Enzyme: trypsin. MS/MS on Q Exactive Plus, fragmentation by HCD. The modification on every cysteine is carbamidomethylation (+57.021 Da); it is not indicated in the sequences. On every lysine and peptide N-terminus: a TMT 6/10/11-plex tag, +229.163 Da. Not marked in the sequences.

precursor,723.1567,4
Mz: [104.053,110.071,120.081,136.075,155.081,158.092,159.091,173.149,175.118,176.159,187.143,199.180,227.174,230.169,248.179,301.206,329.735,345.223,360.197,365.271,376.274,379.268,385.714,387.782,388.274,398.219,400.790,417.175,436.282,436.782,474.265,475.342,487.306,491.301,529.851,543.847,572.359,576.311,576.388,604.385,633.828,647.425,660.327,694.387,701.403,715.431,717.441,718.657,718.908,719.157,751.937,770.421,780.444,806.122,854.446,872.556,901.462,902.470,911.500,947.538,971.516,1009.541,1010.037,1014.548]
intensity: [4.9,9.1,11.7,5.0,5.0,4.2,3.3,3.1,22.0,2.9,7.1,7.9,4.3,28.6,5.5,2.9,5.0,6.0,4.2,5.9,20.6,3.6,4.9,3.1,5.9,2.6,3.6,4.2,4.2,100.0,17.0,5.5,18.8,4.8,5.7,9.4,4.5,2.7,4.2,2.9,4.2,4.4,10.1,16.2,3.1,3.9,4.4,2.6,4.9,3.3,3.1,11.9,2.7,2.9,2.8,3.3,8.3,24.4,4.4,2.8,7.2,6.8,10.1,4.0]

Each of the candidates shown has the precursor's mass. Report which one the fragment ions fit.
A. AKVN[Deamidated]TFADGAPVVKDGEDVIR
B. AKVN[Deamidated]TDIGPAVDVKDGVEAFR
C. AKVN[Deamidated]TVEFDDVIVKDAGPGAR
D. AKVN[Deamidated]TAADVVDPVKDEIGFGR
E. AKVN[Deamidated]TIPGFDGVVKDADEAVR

The answer is E.

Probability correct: 0.99
What each peak is: imm(F) (120.08), int. PG (155.08), y1-NH3 (158.09), y1 (175.12), intact tag (230.17), b1 (301.21), b2++ (329.74), y3 (345.22), b3++ (379.27), int. PGFD (417.18), b4++ (436.78), y4 (474.27), b5++ (487.31), b6++ (543.85), int. KVN[Deamidated] (572.36), y6 (660.33), y11++ (694.39), parent-H2O++++ (718.66), parent-NH3++++ (718.91), parent-NH3++++ M+1 (719.16), b10++ (751.94), b11++ (780.44), b17+++ (806.12), b4 (872.56), y15++ (902.47), y17++ (1009.54), y17++ M+1 (1010.04)